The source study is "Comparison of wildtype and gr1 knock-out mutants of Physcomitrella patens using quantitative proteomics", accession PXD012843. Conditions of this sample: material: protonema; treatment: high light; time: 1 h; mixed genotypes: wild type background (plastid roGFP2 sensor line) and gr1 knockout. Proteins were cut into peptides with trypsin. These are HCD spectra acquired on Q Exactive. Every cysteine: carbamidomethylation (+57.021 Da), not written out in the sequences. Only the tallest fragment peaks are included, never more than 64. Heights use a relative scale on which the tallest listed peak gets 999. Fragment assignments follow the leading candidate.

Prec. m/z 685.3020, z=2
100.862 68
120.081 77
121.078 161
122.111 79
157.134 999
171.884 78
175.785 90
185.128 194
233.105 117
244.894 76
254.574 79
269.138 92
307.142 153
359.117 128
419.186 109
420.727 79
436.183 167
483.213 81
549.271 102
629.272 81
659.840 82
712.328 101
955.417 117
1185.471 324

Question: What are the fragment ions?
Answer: 307.14 = y2 +CK | 436.18 = y3 +E | 549.27 = y4 +I | 712.33 = y5 +Y | 955.42 = y8 +GAD | 1185.47 = y10 +DD | 185.13 = b2 +AI | 157.13 = a2 | 359.12 = internal DDGA

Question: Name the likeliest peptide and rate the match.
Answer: AIDDGADYIECK
Assignment confidence: secure, 99%

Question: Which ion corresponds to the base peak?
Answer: m/z 157.134 represents a2, namely the first 2 residues (AI), charge 1+, minus CO.